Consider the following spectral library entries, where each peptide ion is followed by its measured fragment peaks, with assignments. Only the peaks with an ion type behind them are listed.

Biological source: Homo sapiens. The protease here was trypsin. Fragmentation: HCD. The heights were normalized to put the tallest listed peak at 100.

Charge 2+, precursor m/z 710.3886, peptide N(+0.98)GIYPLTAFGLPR
120.081 7 immonium F
136.076 19 immonium Y
173.056 4 b2
175.119 3 y1
183.149 12 int. PL-CO
211.144 8 int. PL
215.140 1 int. LT
233.127 3 int. YP-CO
255.145 4 y2-NH3
258.145 25 a3
261.123 4 int. YP
272.172 10 y2
286.140 35 b3
294.181 3 int. PLT-H2O
312.192 4 int. PLT
421.208 20 a4
442.278 6 y4
449.202 5 b4
477.281 4 y9-H2O++
486.287 14 y9++
567.819 8 y10++
589.349 9 y5
660.386 12 y6
761.431 24 y7
874.511 9 y8
971.567 100 y9
1134.636 11 y10
Confidence in the match: 99%

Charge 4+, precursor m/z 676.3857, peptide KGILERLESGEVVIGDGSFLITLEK
120.082 26 immonium F
129.103 9 y1-H2O
130.066 3 y2-NH3++
147.114 7 y1
173.056 4 int. GD
215.140 25 int. IT
243.135 17 int. LE
258.145 6 y2-H2O
276.156 9 y2
286.141 6 int. GEV
373.173 3 int. SGEV
389.240 8 y3
490.289 33 y4
603.374 37 y5
606.835 42 b11++
647.363 5 b12-H2O++
656.370 100 b12++
705.904 93 b13++
716.459 34 y6
762.448 14 b14++
790.963 4 b15++
848.469 7 b16++
863.530 19 y7
876.974 6 b17++
911.492 11 b18-H2O++
920.497 9 b18++
950.568 7 y8
985.022 3 b19-H2O++
994.031 3 b19++
994.532 5 y19-H2O++
1007.581 14 y9
1122.612 10 y10
1161.621 9 y11-H2O
1179.632 26 y11
1212.670 8 b11
1274.710 3 y12-H2O
1292.722 3 y12
1293.728 4 b12-H2O
1311.746 6 b12
1410.797 4 b13
Confidence in the match: 99%